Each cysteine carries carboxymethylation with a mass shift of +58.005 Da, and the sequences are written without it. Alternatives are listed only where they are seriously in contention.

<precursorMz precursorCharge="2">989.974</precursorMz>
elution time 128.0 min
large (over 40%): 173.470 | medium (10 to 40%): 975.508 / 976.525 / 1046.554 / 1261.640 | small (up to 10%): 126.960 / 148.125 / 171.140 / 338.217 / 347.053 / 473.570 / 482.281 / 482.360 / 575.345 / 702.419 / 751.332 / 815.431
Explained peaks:
* 702.419 = y6
* 975.508 = y9
* 1046.554 = y10
* 1261.640 = y12
* 815.431 = y16 2+
Proposed peptides:
#1 TCSPASLSQASADLEATLR (very likely)
Formula: C80H135N23O33S
Share of listed intensity explained: 25%
From protein: E3 ubiquitin/ISG15 ligase TRIM25 (TRIM25, Q14258)
Taxon: Homo sapiens
Neutral mass: 1977.933 Da
Residues the ladder does not order: T1-S3, P4-L7, S8-Q9, S11-D13, L14-R19

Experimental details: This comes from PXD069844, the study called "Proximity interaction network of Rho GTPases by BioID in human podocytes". The sample under study is from Homo sapiens. The sample: material: immortalized podocytes, streptavidin pulldown; treatment: BioID bait Rac1; genotype: wild type. Digestion enzyme: trypsin. Source instrument: Orbitrap Fusion.